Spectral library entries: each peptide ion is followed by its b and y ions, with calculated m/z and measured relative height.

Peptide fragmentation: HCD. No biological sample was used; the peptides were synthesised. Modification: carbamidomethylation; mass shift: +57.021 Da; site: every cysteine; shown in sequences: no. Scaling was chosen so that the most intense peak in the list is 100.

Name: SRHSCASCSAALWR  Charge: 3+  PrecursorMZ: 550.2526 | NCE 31
MZ=175.119|INT=12 "y1";
MZ=234.619|INT=2 "b4^2+";
MZ=244.140|INT=4 "b2";
MZ=314.635|INT=25 "b5^2+";
MZ=350.153|INT=25 "b6^2+";
MZ=352.198|INT=1 "y6^2+";
MZ=361.198|INT=14 "y2";
MZ=381.199|INT=8 "b3";
MZ=393.669|INT=27 "b7^2+";
MZ=432.213|INT=6 "y7^2+";
MZ=468.231|INT=7 "b4";
MZ=473.685|INT=10 "b8^2+";
MZ=474.282|INT=28 "y3";
MZ=517.201|INT=6 "b9^2+";
MZ=545.319|INT=100 "y4";
MZ=552.719|INT=5 "b10^2+";
MZ=588.238|INT=2 "b11^2+";
MZ=616.357|INT=37 "y5";
MZ=628.262|INT=6 "b5";
MZ=699.299|INT=14 "b6";
MZ=703.389|INT=65 "y6";
MZ=786.331|INT=15 "b7";
MZ=863.419|INT=32 "y7";
MZ=950.451|INT=19 "y8";
MZ=1021.488|INT=8 "y9"

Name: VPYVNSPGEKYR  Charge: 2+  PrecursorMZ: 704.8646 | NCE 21
MZ=175.119|INT=4 "y1";
MZ=197.128|INT=10 "b2";
MZ=360.192|INT=20 "b3";
MZ=459.260|INT=14 "b4";
MZ=466.277|INT=4 "y3";
MZ=525.272|INT=5 "y9^2+";
MZ=573.303|INT=8 "b5";
MZ=606.804|INT=25 "y10^2+";
MZ=655.330|INT=100 "y11^2+";
MZ=660.335|INT=11 "b6";
MZ=749.394|INT=23 "y6";
MZ=836.426|INT=16 "y7";
MZ=950.469|INT=36 "y8";
MZ=1049.537|INT=14 "y9";
MZ=1212.601|INT=18 "y10"

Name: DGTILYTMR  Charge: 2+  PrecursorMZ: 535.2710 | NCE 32
MZ=173.056|INT=4 "b2";
MZ=175.119|INT=9 "y1";
MZ=274.103|INT=27 "b3";
MZ=306.159|INT=3 "y2";
MZ=342.181|INT=2 "y5^2+";
MZ=387.187|INT=5 "b4";
MZ=407.207|INT=14 "y3";
MZ=570.270|INT=62 "y4";
MZ=683.354|INT=100 "y5";
MZ=796.439|INT=30 "y6";
MZ=897.486|INT=3 "y7"

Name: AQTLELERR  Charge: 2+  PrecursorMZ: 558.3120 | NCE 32
MZ=175.119|INT=98 "y1";
MZ=200.103|INT=100 "b2";
MZ=287.177|INT=18 "y4^2+";
MZ=301.151|INT=48 "b3";
MZ=331.220|INT=95 "y2";
MZ=351.698|INT=7 "y5^2+";
MZ=408.240|INT=16 "y6^2+";
MZ=414.235|INT=7 "b4";
MZ=458.764|INT=51 "y7^2+";
MZ=460.263|INT=6 "y3";
MZ=522.793|INT=27 "y8^2+";
MZ=543.277|INT=16 "b5";
MZ=573.347|INT=31 "y4";
MZ=656.361|INT=6 "b6";
MZ=702.389|INT=22 "y5";
MZ=785.404|INT=9 "b7";
MZ=815.473|INT=16 "y6";
MZ=916.521|INT=37 "y7";
MZ=941.505|INT=35 "b8"

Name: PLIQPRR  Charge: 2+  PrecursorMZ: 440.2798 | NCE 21
MZ=175.119|INT=100 "y1";
MZ=211.144|INT=73 "b2";
MZ=278.669|INT=11 "y4^2+";
MZ=324.228|INT=21 "b3";
MZ=335.211|INT=59 "y5^2+";
MZ=391.753|INT=36 "y6^2+";
MZ=428.273|INT=82 "y3";
MZ=452.287|INT=35 "b4";
MZ=556.331|INT=46 "y4";
MZ=669.415|INT=42 "y5";
MZ=705.441|INT=80 "b6"

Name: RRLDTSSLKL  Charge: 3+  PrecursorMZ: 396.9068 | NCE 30
MZ=132.102|INT=25 "y1";
MZ=260.197|INT=11 "y2";
MZ=271.164|INT=50 "b4^2+";
MZ=313.210|INT=2 "b2";
MZ=321.688|INT=3 "b5^2+";
MZ=365.204|INT=10 "b6^2+";
MZ=408.720|INT=100 "b7^2+";
MZ=426.294|INT=1 "b3";
MZ=460.313|INT=4 "y4";
MZ=465.262|INT=53 "b8^2+";
MZ=529.309|INT=54 "b9^2+";
MZ=541.320|INT=4 "b4";
MZ=648.393|INT=1 "y6";
MZ=816.432|INT=6 "b7";
MZ=929.516|INT=3 "b8"

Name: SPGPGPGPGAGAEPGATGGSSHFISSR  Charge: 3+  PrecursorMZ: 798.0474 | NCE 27
MZ=349.183|INT=10 "y3";
MZ=462.267|INT=5 "y4";
MZ=517.754|INT=10 "y10^2+";
MZ=568.278|INT=20 "y11^2+";
MZ=603.797|INT=5 "y12^2+";
MZ=609.336|INT=10 "y5";
MZ=680.834|INT=100 "y14^2+";
MZ=746.394|INT=5 "y6";
MZ=775.373|INT=10 "b10";
MZ=809.384|INT=5 "y17^2+";
MZ=832.395|INT=10 "b11";
MZ=833.426|INT=10 "y7";
MZ=903.432|INT=15 "b12";
MZ=921.940|INT=10 "y20^2+";
MZ=977.480|INT=10 "y9";
MZ=998.977|INT=10 "y22^2+";
MZ=1022.480|INT=5 "b24^2+";
MZ=1032.474|INT=60 "b13";
MZ=1034.501|INT=30 "y10";
MZ=1135.549|INT=15 "y11";
MZ=1360.660|INT=15 "y14"

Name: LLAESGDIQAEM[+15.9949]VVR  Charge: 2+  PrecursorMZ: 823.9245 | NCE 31
MZ=175.119|INT=32 "y1";
MZ=227.175|INT=100 "b2";
MZ=274.187|INT=12 "y2";
MZ=298.213|INT=39 "b3";
MZ=373.256|INT=11 "y3";
MZ=427.255|INT=16 "b4";
MZ=514.287|INT=5 "b5";
MZ=520.291|INT=11 "y4";
MZ=610.801|INT=4 "y11^2+";
MZ=649.334|INT=21 "y5";
MZ=686.336|INT=16 "b7";
MZ=710.840|INT=4 "y13^2+";
MZ=720.371|INT=62 "y6";
MZ=767.383|INT=21 "y14^2+";
MZ=848.429|INT=77 "y7";
MZ=961.514|INT=39 "y8";
MZ=1076.541|INT=20 "y9";
MZ=1133.562|INT=45 "y10";
MZ=1220.594|INT=66 "y11";
MZ=1349.637|INT=25 "y12";
MZ=1373.662|INT=4 "b13";
MZ=1420.674|INT=30 "y13"

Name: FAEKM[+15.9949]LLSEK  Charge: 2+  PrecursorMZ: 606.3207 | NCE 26
MZ=147.113|INT=50 "y1";
MZ=219.113|INT=62 "b2";
MZ=276.155|INT=26 "y2";
MZ=348.155|INT=31 "b3";
MZ=363.187|INT=79 "y3";
MZ=425.231|INT=2 "b7^2+";
MZ=432.747|INT=13 "y7^2+";
MZ=468.747|INT=2 "b8^2+";
MZ=476.271|INT=27 "y4";
MZ=497.268|INT=86 "y8^2+";
MZ=532.786|INT=100 "y9^2+";
MZ=589.356|INT=19 "y5";
MZ=623.286|INT=9 "b5";
MZ=736.391|INT=65 "y6";
MZ=849.454|INT=42 "b7";
MZ=864.486|INT=47 "y7";
MZ=936.486|INT=15 "b8";
MZ=993.529|INT=55 "y8";
MZ=1064.566|INT=9 "y9";
MZ=1065.529|INT=34 "b9"

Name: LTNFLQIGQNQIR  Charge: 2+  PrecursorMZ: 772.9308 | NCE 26
MZ=175.119|INT=8 "y1";
MZ=215.139|INT=5 "b2";
MZ=288.203|INT=5 "y2";
MZ=329.182|INT=13 "b3";
MZ=416.262|INT=4 "y3";
MZ=476.250|INT=26 "b4";
MZ=530.305|INT=10 "y4";
MZ=535.309|INT=3 "y9^2+";
MZ=589.334|INT=14 "b5";
MZ=608.844|INT=2 "y10^2+";
MZ=658.363|INT=11 "y5";
MZ=665.865|INT=4 "y11^2+";
MZ=715.385|INT=100 "y6";
MZ=716.389|INT=21 "y12^2+";
MZ=717.393|INT=15 "b6";
MZ=828.469|INT=58 "y7";
MZ=830.477|INT=10 "b7";
MZ=887.499|INT=2 "b8";
MZ=956.527|INT=74 "y8";
MZ=1069.611|INT=38 "y9";
MZ=1216.680|INT=10 "y10";
MZ=1330.723|INT=5 "y11"

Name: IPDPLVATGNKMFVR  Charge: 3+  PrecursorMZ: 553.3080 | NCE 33
MZ=175.119|INT=18 "y1";
MZ=211.144|INT=33 "b2";
MZ=326.171|INT=17 "b3";
MZ=421.256|INT=7 "y3";
MZ=423.224|INT=8 "b4";
MZ=426.231|INT=3 "y7^2+";
MZ=476.755|INT=4 "y8^2+";
MZ=512.274|INT=12 "y9^2+";
MZ=552.296|INT=9 "y4";
MZ=553.814|INT=23 "b11^2+";
MZ=561.808|INT=29 "y10^2+";
MZ=618.350|INT=18 "y11^2+";
MZ=619.334|INT=2 "b12^2+";
MZ=666.876|INT=100 "y12^2+";
MZ=680.391|INT=6 "y5";
MZ=724.390|INT=29 "y13^2+";
MZ=772.916|INT=26 "y14^2+";
MZ=794.434|INT=3 "y6";
MZ=851.456|INT=13 "y7";
MZ=864.483|INT=3 "b9";
MZ=952.503|INT=20 "y8";
MZ=1023.540|INT=39 "y9";
MZ=1122.609|INT=19 "y10";
MZ=1235.693|INT=4 "y11";
MZ=1332.746|INT=3 "y12"

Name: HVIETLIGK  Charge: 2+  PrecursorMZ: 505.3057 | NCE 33
MZ=147.113|INT=30 "y1";
MZ=204.134|INT=100 "y2";
MZ=237.135|INT=98 "b2";
MZ=317.218|INT=39 "y3";
MZ=350.219|INT=20 "b3";
MZ=430.302|INT=9 "y4";
MZ=479.261|INT=16 "b4";
MZ=531.350|INT=18 "y5";
MZ=580.309|INT=46 "b5";
MZ=660.393|INT=14 "y6";
MZ=693.393|INT=53 "b6";
MZ=773.477|INT=82 "y7";
MZ=806.477|INT=10 "b7";
MZ=863.499|INT=4 "b8";
MZ=872.545|INT=27 "y8"

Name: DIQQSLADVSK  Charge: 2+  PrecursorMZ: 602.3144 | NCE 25
MZ=147.113|INT=6 "y1";
MZ=229.118|INT=42 "b2";
MZ=234.145|INT=25 "y2";
MZ=333.213|INT=12 "y3";
MZ=357.177|INT=40 "b3";
MZ=360.200|INT=1 "y7^2+";
MZ=448.240|INT=25 "y4";
MZ=485.235|INT=15 "b4";
MZ=488.259|INT=100 "y9^2+";
MZ=519.277|INT=43 "y5";
MZ=544.801|INT=5 "y10^2+";
MZ=572.267|INT=10 "b5";
MZ=632.361|INT=28 "y6";
MZ=685.352|INT=2 "b6";
MZ=719.393|INT=76 "y7";
MZ=756.389|INT=4 "b7";
MZ=847.452|INT=74 "y8";
MZ=871.416|INT=3 "b8";
MZ=970.484|INT=3 "b9";
MZ=975.511|INT=51 "y9";
MZ=1057.516|INT=2 "b10"

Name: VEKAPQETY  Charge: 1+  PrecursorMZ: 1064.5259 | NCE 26
MZ=357.213|INT=1 "b3";
MZ=428.250|INT=9 "b4";
MZ=525.303|INT=1 "b5";
MZ=540.230|INT=1 "y4";
MZ=637.283|INT=100 "y5";
MZ=653.362|INT=6 "b6";
MZ=708.320|INT=22 "y6";
MZ=782.404|INT=16 "b7";
MZ=836.415|INT=14 "y7";
MZ=883.452|INT=13 "b8";
MZ=965.457|INT=2 "y8"